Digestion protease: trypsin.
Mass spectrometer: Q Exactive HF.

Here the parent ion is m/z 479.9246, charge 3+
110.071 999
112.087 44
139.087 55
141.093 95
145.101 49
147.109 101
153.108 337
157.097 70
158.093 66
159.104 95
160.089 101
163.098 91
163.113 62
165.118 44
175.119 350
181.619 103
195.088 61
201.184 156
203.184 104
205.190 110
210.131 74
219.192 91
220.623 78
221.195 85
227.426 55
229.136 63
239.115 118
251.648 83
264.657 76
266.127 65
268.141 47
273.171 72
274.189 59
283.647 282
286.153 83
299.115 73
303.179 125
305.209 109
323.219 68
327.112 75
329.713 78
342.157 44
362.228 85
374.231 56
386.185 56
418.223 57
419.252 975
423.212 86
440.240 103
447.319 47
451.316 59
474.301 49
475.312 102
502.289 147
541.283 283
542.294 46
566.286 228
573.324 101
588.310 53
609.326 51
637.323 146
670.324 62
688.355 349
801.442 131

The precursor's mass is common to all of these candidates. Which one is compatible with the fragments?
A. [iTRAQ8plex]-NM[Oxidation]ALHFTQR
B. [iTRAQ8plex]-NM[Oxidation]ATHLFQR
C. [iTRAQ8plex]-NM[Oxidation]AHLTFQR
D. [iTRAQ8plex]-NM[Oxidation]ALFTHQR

Choose D, [iTRAQ8plex]-NM[Oxidation]ALFTHQR. Matched ions (b and y): 7 for A, 6 for B, 6 for C and 10 for D.

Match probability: 0.99
Assigned peaks: 175.119 (y1), 303.179 (y2), 440.240 (y3), 220.623 (y3^2+), 541.283 (y4), 688.355 (y5), 801.442 (y6), 419.252 (b1), 566.286 (b2), 637.323 (b3), 158.093 (y1-17), 286.153 (y2-17), 423.212 (y3-17), 609.326 (a3), 239.115 (internal TH), 266.127 (internal HQ), 386.185 (internal FTH), 110.071 (imm H), 112.087 (imm R-17)